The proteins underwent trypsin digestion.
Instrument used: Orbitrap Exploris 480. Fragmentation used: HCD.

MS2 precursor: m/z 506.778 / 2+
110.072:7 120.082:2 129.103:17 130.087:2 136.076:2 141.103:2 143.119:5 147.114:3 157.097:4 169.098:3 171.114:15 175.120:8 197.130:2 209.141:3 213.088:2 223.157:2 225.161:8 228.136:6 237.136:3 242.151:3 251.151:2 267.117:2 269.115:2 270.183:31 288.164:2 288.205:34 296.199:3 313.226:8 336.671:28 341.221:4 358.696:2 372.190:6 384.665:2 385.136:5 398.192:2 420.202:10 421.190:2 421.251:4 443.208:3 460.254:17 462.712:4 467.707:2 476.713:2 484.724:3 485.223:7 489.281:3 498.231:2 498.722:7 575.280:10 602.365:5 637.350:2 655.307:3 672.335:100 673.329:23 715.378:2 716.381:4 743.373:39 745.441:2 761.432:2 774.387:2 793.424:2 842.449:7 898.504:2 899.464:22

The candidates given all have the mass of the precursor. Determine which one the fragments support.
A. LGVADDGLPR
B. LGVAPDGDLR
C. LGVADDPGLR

Selected: B, LGVAPDGDLR.

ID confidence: confident
Peak assignments: y1 = 175.120, y2 = 288.205, y4 = 460.254, y5 = 575.280, y6 = 672.335, y6++ = 336.671, y7 = 743.373, y7++ = 372.190, y8 = 842.449, y9 = 899.464, b2 = 171.114, b3 = 270.183, b4 = 341.221, y6-NH3 = 655.307, a2 = 143.119, a4 = 313.226, int GV-CO = 129.103, int AP-CO = 141.103, int GV = 157.097, int AP = 169.098, int PD = 213.088, int GVA = 228.136, int PDGD = 385.136